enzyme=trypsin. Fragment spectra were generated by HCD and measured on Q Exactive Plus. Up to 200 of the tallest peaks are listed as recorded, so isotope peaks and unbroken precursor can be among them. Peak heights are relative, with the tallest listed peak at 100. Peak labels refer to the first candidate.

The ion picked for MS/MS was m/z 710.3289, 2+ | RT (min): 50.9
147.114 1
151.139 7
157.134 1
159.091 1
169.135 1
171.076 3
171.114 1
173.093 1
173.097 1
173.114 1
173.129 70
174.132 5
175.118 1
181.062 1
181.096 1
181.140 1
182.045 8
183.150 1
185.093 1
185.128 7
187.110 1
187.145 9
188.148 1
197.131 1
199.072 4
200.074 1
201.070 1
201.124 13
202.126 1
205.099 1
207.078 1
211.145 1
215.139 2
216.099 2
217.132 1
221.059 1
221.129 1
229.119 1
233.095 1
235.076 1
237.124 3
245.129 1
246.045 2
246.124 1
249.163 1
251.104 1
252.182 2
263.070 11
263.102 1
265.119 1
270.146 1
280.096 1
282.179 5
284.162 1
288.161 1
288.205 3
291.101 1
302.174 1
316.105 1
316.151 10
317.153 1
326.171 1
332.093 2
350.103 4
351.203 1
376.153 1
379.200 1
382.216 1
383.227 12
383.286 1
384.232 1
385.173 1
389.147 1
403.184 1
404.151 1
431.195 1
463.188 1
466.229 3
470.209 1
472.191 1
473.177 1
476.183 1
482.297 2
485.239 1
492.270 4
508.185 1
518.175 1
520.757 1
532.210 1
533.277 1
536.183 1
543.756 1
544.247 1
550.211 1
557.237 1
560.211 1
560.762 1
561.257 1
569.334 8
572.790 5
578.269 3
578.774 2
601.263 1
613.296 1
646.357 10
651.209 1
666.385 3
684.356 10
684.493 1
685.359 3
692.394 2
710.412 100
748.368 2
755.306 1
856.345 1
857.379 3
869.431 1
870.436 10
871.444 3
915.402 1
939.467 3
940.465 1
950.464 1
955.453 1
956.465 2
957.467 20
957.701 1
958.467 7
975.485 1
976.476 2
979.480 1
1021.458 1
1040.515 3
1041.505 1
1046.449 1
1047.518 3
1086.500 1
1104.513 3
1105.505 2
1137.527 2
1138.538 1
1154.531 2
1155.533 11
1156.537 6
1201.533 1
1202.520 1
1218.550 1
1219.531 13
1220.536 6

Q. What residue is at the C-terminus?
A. It is lysine (K).

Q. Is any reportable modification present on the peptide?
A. Yes. To report: oxidation on M4 and a SILAC label on K12.

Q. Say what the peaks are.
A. y1 +K(+4.03) at 151.139 | y2 +M at 282.179 | y3 +T at 383.227 | y4 +V at 482.297 | y5 +S at 569.334 | y6 +D at 684.356 | y7 +W at 870.436 | y8 +S at 957.467 | y9 +M(+15.99) at 1104.513 | y10 +D at 1219.531 | b2 +SI at 201.124 | b3 +D at 316.151 | b4 +M(+15.99) at 463.188 | y9-18 at 1086.500 | y9-17^2 at 544.247 | y10-64 at 1155.533 | y10-18^2 at 601.263 | b5-18 at 532.210 | a2 at 173.129 | internal SV at 187.110 | internal TM-28 at 205.099 | internal M(+15.99)S-28 at 207.078 | internal ID at 229.119 | internal TM at 233.095 | internal M(+15.99)S at 235.076 | internal DM(+15.99) at 263.070 | internal DM(+15.99)S-18 at 332.093 | internal DM(+15.99)S at 350.103 | internal IDM(+15.99) at 376.153 | internal SWD at 389.147 | internal DSVT at 403.184 | internal SWDS at 476.183 | internal DM(+15.99)SW at 536.183 | imm W at 159.091 | a2 isotope at 174.132 | b2 isotope at 202.126 | b3 isotope at 317.153 | y3 isotope at 384.232 | y6 isotope at 685.359 | y7 isotope at 871.444 | y8 isotope at 958.467 | y10-64 isotope at 1156.537 | y10 isotope at 1220.536

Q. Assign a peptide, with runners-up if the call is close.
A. SIDM(+15.99)SWDSVTMK(+4.03) (near certain)

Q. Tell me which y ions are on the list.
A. y1, y2, y3, y4, y5, y6, y7, y8, y9 and y10.

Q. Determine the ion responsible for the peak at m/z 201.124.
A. The signal at m/z 201.124 is annotated b2: the first 2 residues (SI), charge 1+.